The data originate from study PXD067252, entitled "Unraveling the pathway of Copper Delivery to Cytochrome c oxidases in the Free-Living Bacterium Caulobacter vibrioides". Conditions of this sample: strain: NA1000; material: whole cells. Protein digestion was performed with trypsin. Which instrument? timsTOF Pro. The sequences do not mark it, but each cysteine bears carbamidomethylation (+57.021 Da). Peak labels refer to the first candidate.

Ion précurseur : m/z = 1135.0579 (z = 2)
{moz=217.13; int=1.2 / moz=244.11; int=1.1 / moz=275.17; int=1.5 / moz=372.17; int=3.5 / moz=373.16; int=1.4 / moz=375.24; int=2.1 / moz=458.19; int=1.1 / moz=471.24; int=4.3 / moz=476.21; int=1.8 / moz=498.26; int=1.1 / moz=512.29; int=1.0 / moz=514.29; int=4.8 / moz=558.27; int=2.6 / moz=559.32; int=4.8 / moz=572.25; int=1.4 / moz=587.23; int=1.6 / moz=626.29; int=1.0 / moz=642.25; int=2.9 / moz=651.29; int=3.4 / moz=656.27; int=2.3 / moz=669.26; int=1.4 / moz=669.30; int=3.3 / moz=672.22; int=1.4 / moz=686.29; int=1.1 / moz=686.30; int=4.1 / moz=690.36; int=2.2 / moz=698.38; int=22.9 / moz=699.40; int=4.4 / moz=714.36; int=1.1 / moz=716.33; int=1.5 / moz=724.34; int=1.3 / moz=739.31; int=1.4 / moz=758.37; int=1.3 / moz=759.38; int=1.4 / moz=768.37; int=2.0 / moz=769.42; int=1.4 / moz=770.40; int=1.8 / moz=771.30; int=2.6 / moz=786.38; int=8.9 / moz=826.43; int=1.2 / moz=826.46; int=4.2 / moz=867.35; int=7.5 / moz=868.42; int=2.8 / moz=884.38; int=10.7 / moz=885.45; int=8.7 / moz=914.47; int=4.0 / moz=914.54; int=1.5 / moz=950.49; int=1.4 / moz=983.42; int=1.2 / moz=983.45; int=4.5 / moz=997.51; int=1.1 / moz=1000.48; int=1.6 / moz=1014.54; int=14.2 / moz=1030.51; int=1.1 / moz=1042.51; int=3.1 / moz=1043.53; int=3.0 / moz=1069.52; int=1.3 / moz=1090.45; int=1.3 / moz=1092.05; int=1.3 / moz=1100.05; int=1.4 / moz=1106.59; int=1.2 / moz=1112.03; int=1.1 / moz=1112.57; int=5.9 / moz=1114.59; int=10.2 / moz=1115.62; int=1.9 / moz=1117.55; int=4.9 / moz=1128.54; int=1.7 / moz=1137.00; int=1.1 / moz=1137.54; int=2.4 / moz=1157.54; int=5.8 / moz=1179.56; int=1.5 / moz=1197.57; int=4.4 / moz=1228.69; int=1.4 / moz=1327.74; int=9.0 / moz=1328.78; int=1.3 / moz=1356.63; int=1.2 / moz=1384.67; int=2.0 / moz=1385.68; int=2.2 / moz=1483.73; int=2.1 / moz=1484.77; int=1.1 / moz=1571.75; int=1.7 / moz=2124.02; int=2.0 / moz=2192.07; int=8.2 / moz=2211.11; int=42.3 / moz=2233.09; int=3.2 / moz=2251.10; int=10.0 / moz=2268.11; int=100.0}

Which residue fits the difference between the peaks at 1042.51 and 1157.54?
Measured gap 115.03 versus residue mass 115.03: a match to aspartate (D).

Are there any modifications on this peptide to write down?
No reportable modification.

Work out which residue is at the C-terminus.
Arginine, written R.

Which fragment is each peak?
* 698.38 = y6
* 786.38 = b7
* 885.45 = b8
* 1112.57 = b10
* 1157.54 = y11
* 514.29 = y4
* 471.24 = b4
* 826.46 = y8
* 372.17 = b3
* 669.30 = b6-H2O
* 1042.51 = y10
* 868.42 = b8-NH3
* 558.27 = b5
* 1385.68 = y13 M+1
* 1483.73 = y14
* 1384.67 = y13
* 768.37 = b7-H2O
* 1571.75 = b15
* 769.42 = y7
* 1356.63 = b12
* 244.11 = b2

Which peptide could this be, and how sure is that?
{"GWQVSEVVNLDESGAPSPLER": "confident, 99%"}

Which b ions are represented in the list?
b2, b3, b4, b5, b7, b8, b10, b12 and b15.

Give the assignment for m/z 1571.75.
m/z 1571.75 is due to b15, that is, the first 15 residues (GWQVSEVVNLDESGA), charge 1+.